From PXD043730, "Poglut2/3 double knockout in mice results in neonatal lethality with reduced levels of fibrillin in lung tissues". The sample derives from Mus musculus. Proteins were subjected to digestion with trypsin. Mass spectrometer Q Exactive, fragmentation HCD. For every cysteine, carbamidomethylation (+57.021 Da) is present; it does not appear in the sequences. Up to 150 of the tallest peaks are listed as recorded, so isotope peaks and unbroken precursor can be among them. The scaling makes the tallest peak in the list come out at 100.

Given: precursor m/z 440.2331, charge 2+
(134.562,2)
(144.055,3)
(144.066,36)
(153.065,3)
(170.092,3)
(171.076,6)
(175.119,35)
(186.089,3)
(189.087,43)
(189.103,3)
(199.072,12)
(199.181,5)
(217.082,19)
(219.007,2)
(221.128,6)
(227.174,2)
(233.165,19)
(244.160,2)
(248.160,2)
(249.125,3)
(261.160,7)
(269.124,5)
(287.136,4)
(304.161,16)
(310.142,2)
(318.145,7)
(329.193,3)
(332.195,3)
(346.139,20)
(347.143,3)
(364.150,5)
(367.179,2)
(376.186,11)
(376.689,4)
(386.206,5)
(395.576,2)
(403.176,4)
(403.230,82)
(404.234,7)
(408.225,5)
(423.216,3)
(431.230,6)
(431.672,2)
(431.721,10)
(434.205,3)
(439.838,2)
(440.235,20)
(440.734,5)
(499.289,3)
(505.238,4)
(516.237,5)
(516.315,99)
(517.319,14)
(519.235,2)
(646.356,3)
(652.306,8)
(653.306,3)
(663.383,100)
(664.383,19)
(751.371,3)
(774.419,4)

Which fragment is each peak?
175.119 y1 +R, 304.161 y2 +E, 403.230 y3 +V, 516.315 y4 +L, 663.383 y5 +F, 332.195 y5++, 217.082 b2 +DT, 364.150 b3 +F, 287.136 y2-NH3, 386.206 y3-NH3, 499.289 y4-NH3, 646.356 y5-NH3, 199.072 b2-H2O, 346.139 b3-H2O, 189.087 a2, 431.230 parent-H2O++, 431.721 parent-NH3++, 440.235 parent++, 221.128 int. TF-CO, 233.165 int. FL-CO, 249.125 int. TF, 261.160 int. FL, 347.143 b3-H2O isotope, 404.234 y3 isotope, 440.734 parent++ isotope, 517.319 y4 isotope, 664.383 y5 isotope

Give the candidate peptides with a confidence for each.
DTFLVER
Chance of being right: 99%

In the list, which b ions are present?
b2 and b3.

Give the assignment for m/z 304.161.
The signal at m/z 304.161 corresponds to y2, namely the last 2 residues (ER), charge 1+.

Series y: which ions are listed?
y1, y2, y3, y4 and y5.

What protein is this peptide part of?
Extracellular sulfatase Sulf-1 (Sulf1, Q8K007), residues 409 to 415.